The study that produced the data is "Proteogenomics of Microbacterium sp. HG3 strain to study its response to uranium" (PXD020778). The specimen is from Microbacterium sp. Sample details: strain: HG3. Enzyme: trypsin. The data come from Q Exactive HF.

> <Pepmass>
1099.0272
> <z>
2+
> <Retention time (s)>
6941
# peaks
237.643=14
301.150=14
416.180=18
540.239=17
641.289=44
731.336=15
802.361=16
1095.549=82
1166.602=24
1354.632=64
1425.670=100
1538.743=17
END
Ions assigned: 1095.55 y9, 1354.63 y12 +GMA, 1425.67 y13 +A, 1538.74 y14 +I, 301.15 b4, 416.18 b5 +D, 540.24 b7-H2O, 641.29 b8-H2O
Top candidate: TGAADAATIAGMAPDEFLEAFK
Match confidence: probable
Mods: none; Elemental formula: C97H149N23O33S; Theoretical neutral mass: 2196.0409 Da; Precursor error: -0.5 ppm; Bond coverage: 6 of 21; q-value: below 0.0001